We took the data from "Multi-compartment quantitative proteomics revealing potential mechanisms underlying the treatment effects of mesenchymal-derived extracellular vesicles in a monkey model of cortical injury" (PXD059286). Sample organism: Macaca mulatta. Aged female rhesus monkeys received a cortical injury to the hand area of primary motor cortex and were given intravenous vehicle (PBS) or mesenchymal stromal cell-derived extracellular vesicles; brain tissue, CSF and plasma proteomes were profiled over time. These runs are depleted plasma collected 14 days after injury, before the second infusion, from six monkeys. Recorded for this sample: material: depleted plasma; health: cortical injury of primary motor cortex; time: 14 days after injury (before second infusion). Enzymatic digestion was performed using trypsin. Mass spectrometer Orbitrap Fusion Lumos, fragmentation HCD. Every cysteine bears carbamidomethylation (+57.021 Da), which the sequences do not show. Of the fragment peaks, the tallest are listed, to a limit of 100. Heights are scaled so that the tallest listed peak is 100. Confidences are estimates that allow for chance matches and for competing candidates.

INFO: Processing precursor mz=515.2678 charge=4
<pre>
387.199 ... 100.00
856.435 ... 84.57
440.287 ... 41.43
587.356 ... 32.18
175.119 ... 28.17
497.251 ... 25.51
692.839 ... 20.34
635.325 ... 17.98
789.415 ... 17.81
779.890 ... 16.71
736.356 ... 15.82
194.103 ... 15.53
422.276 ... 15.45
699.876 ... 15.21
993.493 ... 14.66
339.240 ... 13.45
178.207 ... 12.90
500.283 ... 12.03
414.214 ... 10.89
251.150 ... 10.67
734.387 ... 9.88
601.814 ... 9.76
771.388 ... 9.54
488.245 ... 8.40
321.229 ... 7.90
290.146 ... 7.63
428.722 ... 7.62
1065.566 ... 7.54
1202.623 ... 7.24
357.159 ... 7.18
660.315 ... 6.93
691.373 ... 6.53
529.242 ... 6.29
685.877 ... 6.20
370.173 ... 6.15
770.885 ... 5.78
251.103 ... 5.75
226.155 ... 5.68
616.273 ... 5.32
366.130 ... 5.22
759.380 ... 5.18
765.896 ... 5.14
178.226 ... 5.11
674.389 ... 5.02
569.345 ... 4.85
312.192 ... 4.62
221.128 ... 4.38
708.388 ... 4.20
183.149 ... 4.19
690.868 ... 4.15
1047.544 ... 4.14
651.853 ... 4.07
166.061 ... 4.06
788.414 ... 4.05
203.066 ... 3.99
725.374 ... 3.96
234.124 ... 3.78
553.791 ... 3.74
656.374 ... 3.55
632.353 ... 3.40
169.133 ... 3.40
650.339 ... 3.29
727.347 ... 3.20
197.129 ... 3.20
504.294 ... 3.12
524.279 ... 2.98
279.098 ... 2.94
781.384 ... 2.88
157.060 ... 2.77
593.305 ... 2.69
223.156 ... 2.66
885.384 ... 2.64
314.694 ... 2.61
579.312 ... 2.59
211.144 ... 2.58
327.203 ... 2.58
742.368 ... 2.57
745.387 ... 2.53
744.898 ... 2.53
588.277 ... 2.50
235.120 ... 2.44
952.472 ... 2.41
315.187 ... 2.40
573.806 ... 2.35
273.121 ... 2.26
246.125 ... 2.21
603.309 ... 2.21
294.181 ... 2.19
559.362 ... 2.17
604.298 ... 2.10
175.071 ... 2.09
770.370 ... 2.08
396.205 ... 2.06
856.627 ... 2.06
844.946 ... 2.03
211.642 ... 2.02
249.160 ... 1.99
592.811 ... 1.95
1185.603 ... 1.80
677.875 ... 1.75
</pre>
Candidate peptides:
#1 KPITFSDYIHPVCLPDR (prob. 0.99)
Precursor mass error: +0.8 ppm
Matched intensity: 85%
Neutral mass: 2057.042 Da
Identified fragments: 169.133 = internal PV-28, 175.071 = internal SD-28, 175.119 = y1, 183.149 = internal PI-28, 194.103 = y3^2+, 197.129 = internal PV, 203.066 = internal SD, 211.144 = internal PI, 211.642 = b4-18^2+, 223.156 = internal IH-28, 226.155 = b2, 235.120 = internal HP, 251.103 = internal DY-28, 251.150 = internal IH, 273.121 = y2-17, 279.098 = internal DY, 290.146 = y2, 294.181 = b5^2+, 312.192 = internal PIT, 321.229 = b3-18, 339.240 = b3, 357.159 = internal PVC, 366.130 = internal SDY, 370.173 = y3-17, 387.199 = y3, 414.214 = internal YIH, 422.276 = b4-18, 428.722 = y7^2+, 440.287 = b4, 488.245 = y8-18^2+, 497.251 = y8^2+, 500.283 = y4, 524.279 = b9-18^2+, 529.242 = internal DYIH, 553.791 = y9^2+, 559.362 = a5, 569.345 = b5-18, 587.356 = b5, 592.811 = b10-18^2+, 593.305 = b10-17^2+, 601.814 = b10^2+, 635.325 = y10^2+, 650.339 = b11^2+, 656.374 = b6-18, 660.315 = y5, 674.389 = b6, 690.868 = b12-18^2+, 691.373 = b12-18^2+ M+1, 692.839 = y11^2+, 699.876 = b12^2+, 727.347 = y12-18^2+, 736.356 = y12^2+, 759.380 = y6, 770.885 = b13-18^2+, 771.388 = b13-18^2+ M+1, 779.890 = b13^2+, 789.415 = b7, 856.435 = y7, 952.472 = b8, 993.493 = y8, 1047.544 = b9-18, 1065.566 = b9, 1185.603 = b10-17, 1202.623 = b10